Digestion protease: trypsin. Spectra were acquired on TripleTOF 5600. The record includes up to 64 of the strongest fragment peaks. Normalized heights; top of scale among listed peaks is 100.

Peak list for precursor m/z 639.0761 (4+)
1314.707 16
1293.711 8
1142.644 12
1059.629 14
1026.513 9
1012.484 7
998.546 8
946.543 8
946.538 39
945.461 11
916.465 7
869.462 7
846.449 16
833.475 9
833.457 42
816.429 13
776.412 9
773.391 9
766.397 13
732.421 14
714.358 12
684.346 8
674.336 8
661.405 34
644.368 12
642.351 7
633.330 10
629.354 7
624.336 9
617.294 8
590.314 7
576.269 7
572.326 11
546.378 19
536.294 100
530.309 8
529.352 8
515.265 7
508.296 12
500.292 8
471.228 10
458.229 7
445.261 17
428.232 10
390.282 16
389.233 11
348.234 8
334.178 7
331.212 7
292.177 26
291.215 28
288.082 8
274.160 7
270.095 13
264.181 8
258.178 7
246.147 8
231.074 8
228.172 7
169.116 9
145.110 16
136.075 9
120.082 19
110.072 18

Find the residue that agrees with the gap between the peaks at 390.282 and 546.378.
The match is arginine (R): gap 156.096, residue mass 156.101.

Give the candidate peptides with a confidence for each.
[+144.1021]-FPFPVNVDDGDM[+15.9949]LIGDDRVK[+144.1021] - 99%

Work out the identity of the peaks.
y1 291.215, y2 390.282, y3 546.378, y4 661.405, y4 2+ 331.212, y6 833.457, y7 946.543, y8 1059.629, y8 2+ 530.309, b1 292.177, b2 389.233, b3 536.294, b5 732.421, b6 846.449, y3-NH3 529.352, y6-NH3 816.429, y11-CH4SO 1314.707, a1 264.181, a3 508.296, internal DDG 288.082, immonium F 120.082, whole tag 145.110

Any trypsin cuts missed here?
The sequence shows 1: after R18.

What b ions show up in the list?
b1, b2, b3, b5 and b6.

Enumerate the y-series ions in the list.
y1, y2, y3, y4, y6, y7 and y8.